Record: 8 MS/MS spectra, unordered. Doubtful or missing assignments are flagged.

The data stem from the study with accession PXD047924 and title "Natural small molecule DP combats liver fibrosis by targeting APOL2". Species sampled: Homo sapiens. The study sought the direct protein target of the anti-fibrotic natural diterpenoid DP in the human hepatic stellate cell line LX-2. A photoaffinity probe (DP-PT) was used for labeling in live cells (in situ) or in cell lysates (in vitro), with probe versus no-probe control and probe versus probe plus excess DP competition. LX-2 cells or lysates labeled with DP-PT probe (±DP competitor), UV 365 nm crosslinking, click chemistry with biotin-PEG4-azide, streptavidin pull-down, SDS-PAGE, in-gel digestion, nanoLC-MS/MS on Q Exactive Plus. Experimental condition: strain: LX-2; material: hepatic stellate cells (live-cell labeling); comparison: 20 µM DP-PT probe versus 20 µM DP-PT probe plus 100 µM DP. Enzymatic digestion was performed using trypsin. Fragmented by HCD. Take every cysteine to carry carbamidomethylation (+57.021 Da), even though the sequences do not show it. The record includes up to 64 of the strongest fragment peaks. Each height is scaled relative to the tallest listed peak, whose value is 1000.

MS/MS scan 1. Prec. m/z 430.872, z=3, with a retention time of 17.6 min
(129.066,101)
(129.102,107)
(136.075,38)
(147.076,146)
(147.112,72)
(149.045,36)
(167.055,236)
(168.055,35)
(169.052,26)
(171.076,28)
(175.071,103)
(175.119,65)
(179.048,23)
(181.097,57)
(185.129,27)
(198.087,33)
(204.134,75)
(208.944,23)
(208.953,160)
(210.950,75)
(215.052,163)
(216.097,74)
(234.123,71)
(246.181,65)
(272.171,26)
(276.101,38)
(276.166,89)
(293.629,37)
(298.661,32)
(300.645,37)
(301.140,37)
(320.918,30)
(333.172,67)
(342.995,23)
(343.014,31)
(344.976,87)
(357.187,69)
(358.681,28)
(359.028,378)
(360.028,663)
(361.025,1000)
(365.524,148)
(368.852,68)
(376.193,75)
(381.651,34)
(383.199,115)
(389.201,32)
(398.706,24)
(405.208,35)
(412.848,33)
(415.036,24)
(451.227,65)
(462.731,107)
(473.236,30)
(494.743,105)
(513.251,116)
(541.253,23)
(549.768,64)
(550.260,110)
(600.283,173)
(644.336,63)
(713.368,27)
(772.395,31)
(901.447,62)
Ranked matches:
- SSQSSTLSHSNR (confidence 0.99)
Chemical formula: C49H83N19O22; Intensity explained: 21%; Bonds covered: 8 of 11; Protein: Plakophilin-1 (PKP1, Q13835); Order taken from the database: S5-T6, S10-N11
Marked peaks:
(129.066,101) none
(129.102,107) none
(136.075,38) none
(147.076,146) a2
(147.112,72) none
(149.045,36) none
(167.055,236) none
(168.055,35) none
(169.052,26) none
(171.076,28) none
(175.071,103) b2
(175.119,65) y1
(179.048,23) none
(181.097,57) none
(185.129,27) none
(198.087,33) none
(204.134,75) none
(208.944,23) none
(208.953,160) none
(210.950,75) none
(215.052,163) none
(216.097,74) none
(234.123,71) none
(246.181,65) none
(272.171,26) none
(276.101,38) none
(276.166,89) none
(293.629,37) none
(298.661,32) none
(300.645,37) y5^2
(301.140,37) none
(320.918,30) none
(333.172,67) none
(342.995,23) none
(343.014,31) none
(344.976,87) none
(357.187,69) y6^2
(358.681,28) none
(359.028,378) none
(360.028,663) none
(361.025,1000) none
(365.524,148) none
(368.852,68) none
(376.193,75) y3
(381.651,34) none
(383.199,115) none
(389.201,32) internal SSTL
(398.706,24) y7-H2O^2
(405.208,35) none
(412.848,33) none
(415.036,24) none
(451.227,65) y8^2
(462.731,107) none
(473.236,30) none
(494.743,105) y9^2
(513.251,116) y4
(541.253,23) none
(549.768,64) y10-H2O^2
(550.260,110) y10-NH3^2
(600.283,173) y5
(644.336,63) none
(713.368,27) y6
(772.395,31) none
(901.447,62) y8

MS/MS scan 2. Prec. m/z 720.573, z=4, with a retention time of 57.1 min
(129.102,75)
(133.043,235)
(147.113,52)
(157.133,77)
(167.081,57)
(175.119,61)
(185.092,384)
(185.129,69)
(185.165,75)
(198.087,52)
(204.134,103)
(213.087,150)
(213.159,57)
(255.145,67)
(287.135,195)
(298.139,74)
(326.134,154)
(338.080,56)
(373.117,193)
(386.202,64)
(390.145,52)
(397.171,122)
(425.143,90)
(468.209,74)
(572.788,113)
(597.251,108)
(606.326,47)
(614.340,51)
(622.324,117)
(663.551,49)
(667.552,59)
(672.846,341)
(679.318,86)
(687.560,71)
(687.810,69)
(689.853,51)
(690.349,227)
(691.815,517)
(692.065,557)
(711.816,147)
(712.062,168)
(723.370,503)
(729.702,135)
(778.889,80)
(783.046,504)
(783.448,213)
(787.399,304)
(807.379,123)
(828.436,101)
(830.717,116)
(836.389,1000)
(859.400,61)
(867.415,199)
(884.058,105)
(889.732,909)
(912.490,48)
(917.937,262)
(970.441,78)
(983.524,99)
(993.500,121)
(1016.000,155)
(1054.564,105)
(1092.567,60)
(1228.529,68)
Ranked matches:
- DPCCCRPVTCQTTVCRPVTCVPR (confidence 0.99)
Chemical formula: C113H191N39O37S6; Intensity explained: 66%; Bonds covered: 15 of 22; Order taken from the database: P7-V8, C15-R16, P17-P22
Marked peaks:
(129.102,75) none
(133.043,235) Imm-C(cam)
(147.113,52) none
(157.133,77) none
(167.081,57) none
(175.119,61) y1
(185.092,384) a2
(185.129,69) none
(185.165,75) none
(198.087,52) none
(204.134,103) none
(213.087,150) b2
(213.159,57) none
(255.145,67) y2-NH3
(287.135,195) none
(298.139,74) none
(326.134,154) none
(338.080,56) none
(373.117,193) b3
(386.202,64) none
(390.145,52) internal TCQ
(397.171,122) none
(425.143,90) b6^2
(468.209,74) none
(572.788,113) y9^2
(597.251,108) none
(606.326,47) none
(614.340,51) none
(622.324,117) y10^2
(663.551,49) none
(667.552,59) y21^4
(672.846,341) y11^2
(679.318,86) none
(687.560,71) none
(687.810,69) none
(689.853,51) none
(690.349,227) none
(691.815,517) y22^4
(692.065,557) y22^4 iso1
(711.816,147) none
(712.062,168) none
(723.370,503) y12^2
(729.702,135) y18^3
(778.889,80) y13-NH3^2
(783.046,504) y19^3
(783.448,213) none
(787.399,304) y13^2
(807.379,123) none
(828.436,101) y7
(830.717,116) none
(836.389,1000) y20^3
(859.400,61) none
(867.415,199) y14^2
(884.058,105) none
(889.732,909) y21^3
(912.490,48) none
(917.937,262) y15^2
(970.441,78) none
(983.524,99) none
(993.500,121) none
(1016.000,155) y17^2
(1054.564,105) none
(1092.567,60) none
(1228.529,68) none

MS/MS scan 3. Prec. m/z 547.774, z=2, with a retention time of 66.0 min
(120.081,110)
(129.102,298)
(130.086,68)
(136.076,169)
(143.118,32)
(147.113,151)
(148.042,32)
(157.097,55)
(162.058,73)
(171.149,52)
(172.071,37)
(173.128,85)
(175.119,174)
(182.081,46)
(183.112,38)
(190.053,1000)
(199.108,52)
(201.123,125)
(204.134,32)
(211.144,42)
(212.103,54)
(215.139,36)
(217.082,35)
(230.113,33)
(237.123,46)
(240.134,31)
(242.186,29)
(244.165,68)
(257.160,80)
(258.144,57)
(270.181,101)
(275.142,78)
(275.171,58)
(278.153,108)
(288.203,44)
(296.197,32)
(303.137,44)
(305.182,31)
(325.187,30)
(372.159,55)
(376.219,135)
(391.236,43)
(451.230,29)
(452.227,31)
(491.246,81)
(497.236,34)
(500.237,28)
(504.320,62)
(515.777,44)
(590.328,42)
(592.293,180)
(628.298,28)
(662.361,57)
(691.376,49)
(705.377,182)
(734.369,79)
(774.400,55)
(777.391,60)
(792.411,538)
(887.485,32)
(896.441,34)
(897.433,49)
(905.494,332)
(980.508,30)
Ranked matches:
- [Acetyl]-M[Oxidation]ISLTDTQK (confidence 0.99)
Chemical formula: C45H79N11O18S; Intensity explained: 67%; Bonds covered: 8 of 8; Protein: Vesicle transport protein GOT1B (GOLT1B, Q9Y3E0); Order taken from the database: none
Marked peaks:
(120.081,110) none
(129.102,298) y1-H2O
(130.086,68) y1-NH3
(136.076,169) none
(143.118,32) none
(147.113,151) y1
(148.042,32) none
(157.097,55) none
(162.058,73) a1
(171.149,52) none
(172.071,37) none
(173.128,85) internal IS-CO
(175.119,174) none
(182.081,46) none
(183.112,38) internal IS-H2O
(190.053,1000) b1
(199.108,52) none
(201.123,125) internal IS
(204.134,32) none
(211.144,42) none
(212.103,54) internal TQ-H2O
(215.139,36) internal LT
(217.082,35) internal TD
(230.113,33) internal TQ
(237.123,46) y4-H2O^2
(240.134,31) none
(242.186,29) none
(244.165,68) none
(257.160,80) y2-H2O
(258.144,57) y2-NH3
(270.181,101) none
(275.142,78) a2
(275.171,58) y2
(278.153,108) none
(288.203,44) none
(296.197,32) none
(303.137,44) b2
(305.182,31) none
(325.187,30) none
(372.159,55) b3-H2O
(376.219,135) y3
(391.236,43) none
(451.230,29) none
(452.227,31) none
(491.246,81) y4
(497.236,34) none
(500.237,28) none
(504.320,62) none
(515.777,44) precursor-CH4SO^2
(590.328,42) none
(592.293,180) y5
(628.298,28) none
(662.361,57) none
(691.376,49) none
(705.377,182) y6
(734.369,79) none
(774.400,55) y7-H2O
(777.391,60) none
(792.411,538) y7
(887.485,32) y8-H2O
(896.441,34) none
(897.433,49) none
(905.494,332) y8
(980.508,30) none

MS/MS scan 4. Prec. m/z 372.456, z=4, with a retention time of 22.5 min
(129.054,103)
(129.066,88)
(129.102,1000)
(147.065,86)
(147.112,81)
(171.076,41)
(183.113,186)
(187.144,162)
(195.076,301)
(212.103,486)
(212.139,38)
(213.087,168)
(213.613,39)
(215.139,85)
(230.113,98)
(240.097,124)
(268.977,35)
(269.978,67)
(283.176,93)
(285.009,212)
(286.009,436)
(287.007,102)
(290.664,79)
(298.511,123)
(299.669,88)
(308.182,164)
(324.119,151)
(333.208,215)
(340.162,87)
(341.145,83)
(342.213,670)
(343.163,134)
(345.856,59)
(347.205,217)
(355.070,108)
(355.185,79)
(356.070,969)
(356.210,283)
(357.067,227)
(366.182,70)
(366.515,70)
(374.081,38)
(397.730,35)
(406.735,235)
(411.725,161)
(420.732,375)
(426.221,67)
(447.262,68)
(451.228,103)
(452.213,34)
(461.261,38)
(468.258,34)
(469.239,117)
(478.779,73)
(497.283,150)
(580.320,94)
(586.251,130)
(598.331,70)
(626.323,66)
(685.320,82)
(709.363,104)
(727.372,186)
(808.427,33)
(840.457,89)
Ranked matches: not identified

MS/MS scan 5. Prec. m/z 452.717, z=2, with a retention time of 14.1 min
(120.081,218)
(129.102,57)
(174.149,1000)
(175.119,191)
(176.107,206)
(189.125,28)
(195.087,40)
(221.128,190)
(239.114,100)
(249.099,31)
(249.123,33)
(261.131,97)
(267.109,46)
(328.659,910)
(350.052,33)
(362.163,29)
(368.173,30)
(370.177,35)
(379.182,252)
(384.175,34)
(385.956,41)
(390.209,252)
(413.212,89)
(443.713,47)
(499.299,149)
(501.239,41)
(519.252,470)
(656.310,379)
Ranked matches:
- FTHESQR (confidence 0.85)
Chemical formula: C38H57N13O13; Intensity explained: 64%; Bonds covered: 5 of 6; Protein: Delta(24)-sterol reductase (DHCR24, Q15392); Order taken from the database: S5-Q6
Marked peaks:
(120.081,218) Imm-F
(129.102,57) none
(174.149,1000) none
(175.119,191) y1
(176.107,206) none
(189.125,28) none
(195.087,40) none
(221.128,190) a2
(239.114,100) internal TH
(249.099,31) internal HE-H2O
(249.123,33) b2
(261.131,97) none
(267.109,46) internal HE
(328.659,910) y5^2
(350.052,33) none
(362.163,29) none
(368.173,30) b3-H2O
(370.177,35) y6-H2O^2
(379.182,252) y6^2
(384.175,34) none
(385.956,41) none
(390.209,252) y3
(413.212,89) none
(443.713,47) precursor-H2O^2
(499.299,149) none
(501.239,41) y4-H2O
(519.252,470) y4
(656.310,379) y5

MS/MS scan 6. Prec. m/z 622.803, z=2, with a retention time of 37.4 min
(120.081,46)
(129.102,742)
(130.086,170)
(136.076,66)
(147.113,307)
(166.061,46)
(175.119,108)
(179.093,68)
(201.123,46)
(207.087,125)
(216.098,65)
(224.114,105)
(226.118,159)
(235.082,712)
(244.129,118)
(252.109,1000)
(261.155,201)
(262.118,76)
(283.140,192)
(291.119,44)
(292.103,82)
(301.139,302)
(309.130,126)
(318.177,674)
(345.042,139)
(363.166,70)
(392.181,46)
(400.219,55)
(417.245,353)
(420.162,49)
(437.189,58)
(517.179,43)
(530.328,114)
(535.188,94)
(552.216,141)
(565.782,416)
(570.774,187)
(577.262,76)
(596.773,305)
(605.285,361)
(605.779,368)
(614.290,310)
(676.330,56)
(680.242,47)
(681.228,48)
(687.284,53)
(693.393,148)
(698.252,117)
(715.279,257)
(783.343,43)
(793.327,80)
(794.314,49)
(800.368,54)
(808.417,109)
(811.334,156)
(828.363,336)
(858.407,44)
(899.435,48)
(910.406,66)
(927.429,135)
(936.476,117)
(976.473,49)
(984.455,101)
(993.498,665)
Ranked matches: unknown

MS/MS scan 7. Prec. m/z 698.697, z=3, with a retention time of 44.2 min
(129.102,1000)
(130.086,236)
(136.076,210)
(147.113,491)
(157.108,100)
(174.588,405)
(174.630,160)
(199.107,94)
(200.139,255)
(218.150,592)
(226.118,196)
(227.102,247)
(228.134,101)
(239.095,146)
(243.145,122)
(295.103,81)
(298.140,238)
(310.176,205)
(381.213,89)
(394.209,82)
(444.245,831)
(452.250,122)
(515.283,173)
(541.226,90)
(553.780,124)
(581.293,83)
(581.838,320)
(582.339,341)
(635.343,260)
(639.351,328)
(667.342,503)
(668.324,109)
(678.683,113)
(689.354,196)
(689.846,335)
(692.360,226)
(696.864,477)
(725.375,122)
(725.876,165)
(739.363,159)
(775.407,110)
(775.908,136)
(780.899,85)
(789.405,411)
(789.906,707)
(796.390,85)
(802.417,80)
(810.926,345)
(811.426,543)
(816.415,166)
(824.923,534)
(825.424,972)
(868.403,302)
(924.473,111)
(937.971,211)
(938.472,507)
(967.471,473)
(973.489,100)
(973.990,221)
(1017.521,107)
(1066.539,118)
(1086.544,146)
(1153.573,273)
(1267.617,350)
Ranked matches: none found

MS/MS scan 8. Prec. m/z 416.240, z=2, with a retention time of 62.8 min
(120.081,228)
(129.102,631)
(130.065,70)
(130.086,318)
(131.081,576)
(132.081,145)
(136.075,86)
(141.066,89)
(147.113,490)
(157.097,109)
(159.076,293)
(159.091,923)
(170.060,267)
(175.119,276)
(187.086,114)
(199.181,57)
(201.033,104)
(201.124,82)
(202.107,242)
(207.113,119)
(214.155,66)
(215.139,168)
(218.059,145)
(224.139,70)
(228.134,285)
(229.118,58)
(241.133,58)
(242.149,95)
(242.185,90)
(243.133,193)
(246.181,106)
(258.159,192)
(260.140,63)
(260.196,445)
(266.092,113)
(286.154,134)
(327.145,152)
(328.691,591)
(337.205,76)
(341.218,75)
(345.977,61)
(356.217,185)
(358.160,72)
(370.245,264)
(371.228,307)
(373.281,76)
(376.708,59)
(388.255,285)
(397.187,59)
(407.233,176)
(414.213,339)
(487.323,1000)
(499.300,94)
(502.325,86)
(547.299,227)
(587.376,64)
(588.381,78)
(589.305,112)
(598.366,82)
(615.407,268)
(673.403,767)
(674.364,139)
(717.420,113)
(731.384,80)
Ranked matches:
- GTWVQLK (confidence 0.85)
Chemical formula: C39H62N10O10; Intensity explained: 65%; Bonds covered: 5 of 6; Protein: Large ribosomal subunit protein eL21 (RPL21, P46778); Order taken from the database: G1-T2
Marked peaks:
(120.081,228) none
(129.102,631) y1-H2O
(130.065,70) none
(130.086,318) y1-NH3
(131.081,576) a2
(132.081,145) none
(136.075,86) none
(141.066,89) b2-H2O
(147.113,490) y1
(157.097,109) none
(159.076,293) b2
(159.091,923) Imm-W
(170.060,267) none
(175.119,276) none
(187.086,114) none
(199.181,57) none
(201.033,104) none
(201.124,82) none
(202.107,242) none
(207.113,119) none
(214.155,66) internal QL-CO
(215.139,168) none
(218.059,145) none
(224.139,70) none
(228.134,285) internal VQ
(229.118,58) none
(241.133,58) none
(242.149,95) internal QL
(242.185,90) y2-H2O
(243.133,193) none
(246.181,106) none
(258.159,192) internal WV-CO
(260.140,63) none
(260.196,445) y2
(266.092,113) none
(286.154,134) internal WV
(327.145,152) b3-H2O
(328.691,591) y5-NH3^2
(337.205,76) y5^2
(341.218,75) internal VQL
(345.977,61) none
(356.217,185) none
(358.160,72) none
(370.245,264) y3-H2O
(371.228,307) y3-NH3
(373.281,76) none
(376.708,59) none
(388.255,285) y3
(397.187,59) none
(407.233,176) precursor-H2O^2
(414.213,339) internal WVQ
(487.323,1000) y4
(499.300,94) none
(502.325,86) none
(547.299,227) none
(587.376,64) none
(588.381,78) none
(589.305,112) none
(598.366,82) none
(615.407,268) none
(673.403,767) y5
(674.364,139) none
(717.420,113) none
(731.384,80) none